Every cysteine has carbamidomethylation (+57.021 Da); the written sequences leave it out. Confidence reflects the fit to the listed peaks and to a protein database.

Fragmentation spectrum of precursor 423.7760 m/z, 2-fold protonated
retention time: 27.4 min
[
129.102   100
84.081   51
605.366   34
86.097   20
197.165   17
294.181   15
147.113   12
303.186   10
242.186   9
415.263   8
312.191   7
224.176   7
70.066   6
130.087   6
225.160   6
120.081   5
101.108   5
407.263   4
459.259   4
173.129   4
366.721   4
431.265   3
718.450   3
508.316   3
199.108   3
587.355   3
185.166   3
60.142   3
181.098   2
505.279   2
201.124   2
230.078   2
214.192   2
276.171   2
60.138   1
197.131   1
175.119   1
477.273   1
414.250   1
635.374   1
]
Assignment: KLPTLFK (99%)
PTMs: none | Elemental formula: C42H71N9O9 | Calculated mass: 845.5375 Da | Mass error: -0.0 ppm | Explained intensity: 88% | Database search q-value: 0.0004 | Species: Psylliodes chrysocephalus | Observed mass: 845.537 Da
Peaks accounted for:
[
129.102   100 (y1-H2O)
84.081   51 (imm K-NH3)
605.366   34 (y5)
86.097   20 (imm L/I)
197.165   17 (unknown)
294.181   15 (y2)
147.113   12 (y1)
303.186   10 (y5++)
242.186   9 (b2)
415.263   8 (precursor-NH3++)
312.191   7 (internal-LPT)
224.176   7 (b2-H2O)
70.066   6 (imm P)
130.087   6 (y1-NH3)
225.160   6 (b2-NH3)
120.081   5 (imm F)
101.108   5 (a1)
407.263   4 (y3)
459.259   4 (internal-PTLF)
173.129   4 (unknown)
366.721   4 (unknown)
431.265   3 (unknown)
718.450   3 (y6)
508.316   3 (y4)
199.108   3 (internal-PT)
587.355   3 (y5-H2O)
185.166   3 (unknown)
60.142   3 (unknown)
181.098   2 (internal-PT-H2O)
505.279   2 (unknown)
201.124   2 (unknown)
230.078   2 (unknown)
214.192   2 (a2)
276.171   2 (y2-H2O)
60.138   1 (unknown)
197.131   1 (unknown)
175.119   1 (unknown)
477.273   1 (unknown)
414.250   1 (unknown)
635.374   1 (unknown)
]

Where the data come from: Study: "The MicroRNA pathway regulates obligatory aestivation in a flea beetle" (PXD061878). The sample originates from Psylliodes chrysocephalus. The protease used was trypsin. The fragmentation method was HCD, and the measurements were made on Q Exactive.